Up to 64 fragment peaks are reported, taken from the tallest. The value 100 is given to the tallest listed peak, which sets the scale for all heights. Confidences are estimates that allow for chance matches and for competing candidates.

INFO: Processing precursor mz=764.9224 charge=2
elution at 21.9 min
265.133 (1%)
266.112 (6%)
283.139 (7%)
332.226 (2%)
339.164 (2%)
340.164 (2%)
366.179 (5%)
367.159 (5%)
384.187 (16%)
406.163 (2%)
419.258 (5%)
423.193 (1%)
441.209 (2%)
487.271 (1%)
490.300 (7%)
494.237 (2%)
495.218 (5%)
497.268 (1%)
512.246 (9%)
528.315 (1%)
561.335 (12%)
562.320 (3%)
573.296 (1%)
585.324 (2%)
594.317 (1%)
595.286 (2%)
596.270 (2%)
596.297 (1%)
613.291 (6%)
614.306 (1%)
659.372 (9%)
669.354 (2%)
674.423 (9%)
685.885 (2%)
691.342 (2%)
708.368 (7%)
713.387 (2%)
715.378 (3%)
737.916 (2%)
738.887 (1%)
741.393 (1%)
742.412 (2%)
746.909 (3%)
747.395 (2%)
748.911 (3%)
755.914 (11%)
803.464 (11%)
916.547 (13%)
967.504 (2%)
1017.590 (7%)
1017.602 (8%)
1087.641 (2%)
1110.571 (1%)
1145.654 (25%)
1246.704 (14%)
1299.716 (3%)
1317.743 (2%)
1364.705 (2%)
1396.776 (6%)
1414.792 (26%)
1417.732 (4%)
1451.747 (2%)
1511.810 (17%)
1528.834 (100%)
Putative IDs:
  NPATGATIEIAASK(cam)K	moderate
  NPATGATIEIAASKK(cam)	very weak
Ions assigned for the first candidate: 265.133 (b3-H2O), 266.112 (b3-NH3), 283.139 (b3), 332.226 (y2), 366.179 (b4-H2O), 367.159 (b4-NH3), 384.187 (b4), 419.258 (y3), 423.193 (b5-H2O), 441.209 (b5), 490.300 (y4), 494.237 (b6-H2O), 495.218 (b6-NH3), 512.246 (b6), 561.335 (y5), 595.286 (b7-H2O), 596.270 (b7-NH3), 613.291 (b7), 659.372 (y13^2), 674.423 (y6), 708.368 (b8-H2O), 755.914 (precursor-H2O^2), 803.464 (y7), 916.547 (y8), 1017.590 (y9), 1110.571 (b12), 1145.654 (y11), 1246.704 (y12), 1299.716 (y13-H2O), 1317.743 (y13), 1364.705 (b14-H2O), 1396.776 (y14-H2O), 1414.792 (y14), 1528.834 (precursor)

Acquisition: The specimen is from Caulobacter vibrioides NA1000. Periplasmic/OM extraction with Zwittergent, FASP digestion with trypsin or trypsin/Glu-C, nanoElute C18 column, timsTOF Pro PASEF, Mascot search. The sample: strain: NA1000; medium: PYE. The proteins had been digested by trypsin. MS/MS acquired on timsTOF Pro.